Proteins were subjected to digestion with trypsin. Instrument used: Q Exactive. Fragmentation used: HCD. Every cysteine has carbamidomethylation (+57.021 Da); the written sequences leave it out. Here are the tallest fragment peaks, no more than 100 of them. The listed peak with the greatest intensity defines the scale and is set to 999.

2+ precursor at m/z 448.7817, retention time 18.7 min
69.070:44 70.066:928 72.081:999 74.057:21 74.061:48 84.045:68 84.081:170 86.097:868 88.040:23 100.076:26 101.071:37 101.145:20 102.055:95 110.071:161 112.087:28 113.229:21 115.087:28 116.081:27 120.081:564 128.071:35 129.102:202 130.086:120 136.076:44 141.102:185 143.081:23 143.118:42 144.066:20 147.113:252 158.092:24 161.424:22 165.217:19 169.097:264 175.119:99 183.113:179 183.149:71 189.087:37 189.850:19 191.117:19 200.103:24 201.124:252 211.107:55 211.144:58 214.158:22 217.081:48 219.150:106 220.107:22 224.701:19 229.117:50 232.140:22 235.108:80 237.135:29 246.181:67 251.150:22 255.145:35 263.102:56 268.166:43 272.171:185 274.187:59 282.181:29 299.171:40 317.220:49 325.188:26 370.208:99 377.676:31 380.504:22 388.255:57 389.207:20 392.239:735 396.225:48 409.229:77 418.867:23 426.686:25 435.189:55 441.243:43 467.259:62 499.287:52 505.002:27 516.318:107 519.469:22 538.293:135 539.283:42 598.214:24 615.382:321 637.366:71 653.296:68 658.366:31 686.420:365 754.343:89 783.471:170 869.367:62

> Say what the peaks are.
70.066 imm P, 72.081 imm V, 84.045 imm Q-NH3, 84.081 imm K-NH3, 86.097 imm L/I, 101.071 imm Q, 115.087 AA-CO internal, 129.102 y1-H2O, 130.086 y1-NH3, 141.102 PA-CO internal, 143.081 AA internal, 147.113 y1, 169.097 PA internal, 183.149 a2, 200.103 QA internal, 211.144 b2, 246.181 y2, 268.166 PAV internal, 282.181 b3, 299.171 AVQ internal, 317.220 y3, 370.208 AVQA internal, 388.255 y4, 392.239 y8++, 396.225 PAVQ internal, 467.259 PAVQA internal, 499.287 y5-NH3, 516.318 y5, 615.382 y6, 686.420 y7, 783.471 y8

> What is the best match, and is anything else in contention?
IPAVQAAVK, 0.99

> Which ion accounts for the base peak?
That peak, m/z 72.081, is imm V: the immonium ion of valine.

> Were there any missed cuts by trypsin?
None.